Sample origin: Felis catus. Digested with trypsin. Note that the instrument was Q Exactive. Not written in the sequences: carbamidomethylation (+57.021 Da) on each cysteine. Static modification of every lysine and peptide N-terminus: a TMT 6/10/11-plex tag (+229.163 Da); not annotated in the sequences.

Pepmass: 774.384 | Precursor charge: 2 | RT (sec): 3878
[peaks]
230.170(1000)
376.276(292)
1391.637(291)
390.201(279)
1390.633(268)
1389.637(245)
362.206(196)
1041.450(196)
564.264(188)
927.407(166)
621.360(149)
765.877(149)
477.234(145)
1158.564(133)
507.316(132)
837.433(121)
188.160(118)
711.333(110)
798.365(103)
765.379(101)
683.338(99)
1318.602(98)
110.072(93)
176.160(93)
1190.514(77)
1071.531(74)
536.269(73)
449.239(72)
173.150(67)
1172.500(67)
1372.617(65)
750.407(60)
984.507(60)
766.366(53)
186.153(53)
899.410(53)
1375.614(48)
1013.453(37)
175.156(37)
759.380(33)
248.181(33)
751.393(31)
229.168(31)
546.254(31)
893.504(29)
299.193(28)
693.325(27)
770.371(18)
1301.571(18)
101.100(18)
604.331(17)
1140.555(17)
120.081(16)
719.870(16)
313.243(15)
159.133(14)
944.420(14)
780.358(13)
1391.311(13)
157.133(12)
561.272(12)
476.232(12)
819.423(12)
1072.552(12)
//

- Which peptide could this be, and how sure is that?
  * CSSFSENMK, probability 0.99

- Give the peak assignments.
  {"120.081": "Imm-F", "230.170": "tag ion", "362.206": "a1+", "376.276": "y1+", "390.201": "b1+", "449.239": "a2+", "477.234": "b2+", "507.316": "y2+", "536.269": "y7++", "546.254": "b3-H2O+", "564.264": "b3+", "604.331": "y3-NH3+", "621.360": "y3+", "683.338": "a4+", "693.325": "b4-H2O+", "711.333": "b4+", "750.407": "y4+", "765.379": "p-H2O++", "765.877": "p-NH3++", "770.371": "a5+", "780.358": "b5-H2O+", "798.365": "b5+", "819.423": "y5-H2O+", "837.433": "y5+", "899.410": "a6+", "927.407": "b6+", "984.507": "y6+", "1013.453": "a7+", "1041.450": "b7+", "1071.531": "y7+", "1140.555": "y8-H2O+", "1158.564": "y8+", "1172.500": "b8+"}

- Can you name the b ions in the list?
  b1, b2, b3, b4, b5, b6, b7 and b8.